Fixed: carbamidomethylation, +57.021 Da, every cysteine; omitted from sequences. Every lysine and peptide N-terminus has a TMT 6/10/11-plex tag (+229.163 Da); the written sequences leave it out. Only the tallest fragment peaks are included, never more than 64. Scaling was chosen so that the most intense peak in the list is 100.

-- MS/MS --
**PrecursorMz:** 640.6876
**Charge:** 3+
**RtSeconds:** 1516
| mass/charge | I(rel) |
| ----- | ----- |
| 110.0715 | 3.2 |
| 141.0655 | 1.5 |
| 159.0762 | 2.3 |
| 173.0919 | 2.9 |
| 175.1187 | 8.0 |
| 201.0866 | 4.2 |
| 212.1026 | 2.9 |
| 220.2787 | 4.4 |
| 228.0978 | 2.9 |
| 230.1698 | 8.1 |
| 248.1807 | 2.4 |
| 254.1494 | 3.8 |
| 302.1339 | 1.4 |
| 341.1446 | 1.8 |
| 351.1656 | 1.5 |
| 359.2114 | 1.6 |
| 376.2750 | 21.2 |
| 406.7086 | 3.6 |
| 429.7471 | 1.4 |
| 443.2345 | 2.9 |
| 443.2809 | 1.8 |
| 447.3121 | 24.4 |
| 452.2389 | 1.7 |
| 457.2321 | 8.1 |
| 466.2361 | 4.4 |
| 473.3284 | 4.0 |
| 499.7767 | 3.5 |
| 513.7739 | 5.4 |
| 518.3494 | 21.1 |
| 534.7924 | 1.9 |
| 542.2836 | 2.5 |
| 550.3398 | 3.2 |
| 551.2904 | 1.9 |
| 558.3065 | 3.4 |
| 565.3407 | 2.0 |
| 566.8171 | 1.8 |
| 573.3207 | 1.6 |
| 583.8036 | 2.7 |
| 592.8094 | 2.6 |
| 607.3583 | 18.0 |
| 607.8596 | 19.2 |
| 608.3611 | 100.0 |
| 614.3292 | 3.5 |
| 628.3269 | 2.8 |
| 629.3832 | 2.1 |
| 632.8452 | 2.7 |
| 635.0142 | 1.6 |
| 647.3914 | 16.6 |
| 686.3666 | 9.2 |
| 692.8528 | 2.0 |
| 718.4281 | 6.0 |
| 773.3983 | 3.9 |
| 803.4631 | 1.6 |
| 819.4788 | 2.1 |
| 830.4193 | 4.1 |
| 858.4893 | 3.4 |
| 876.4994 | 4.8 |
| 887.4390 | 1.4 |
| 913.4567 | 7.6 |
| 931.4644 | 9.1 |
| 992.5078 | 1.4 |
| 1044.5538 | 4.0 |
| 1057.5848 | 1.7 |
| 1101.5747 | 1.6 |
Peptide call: NVDGASGTLGTAEAAK
Estimated probability: 99%
Mods: only the fixed ones
Calculated monoisotopic mass: 1919.0366 Da
Precursor error: +2.3 ppm
Intensity explained: 39%
From protein: Tripartite tricarboxylate transporter substrate binding protein (DQK91_02360, A0A6P1ZLY0)
Residues: 65-80
Species: Oceanidesulfovibrio marinus
Residues the ladder does not order: N1-V2, G4-A5
Assigned peaks:
ion	m/z
cleaved tag	230.1698
internal TAE	302.1339
y1	376.2750
y7-18^2+	429.7471
b2	443.2809
y2	447.3121
y3	518.3494
b3	558.3065
y4-18	629.3832
p-17^3+	635.0142
y4	647.3914
b5	686.3666
y5	718.4281
b6	773.3983
y6	819.4788
b7	830.4193
y7-18	858.4893
y7	876.4994
b8-18	913.4567
b8	931.4644
b9	1044.5538
b10	1101.5747

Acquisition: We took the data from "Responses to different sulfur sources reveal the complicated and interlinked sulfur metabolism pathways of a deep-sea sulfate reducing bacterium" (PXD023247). Organism(s): Oceanidesulfovibrio marinus. Recorded for this sample: run type: fraction series; strain: CS1; material: cells. Digested with trypsin. Setup: Q Exactive Plus, HCD.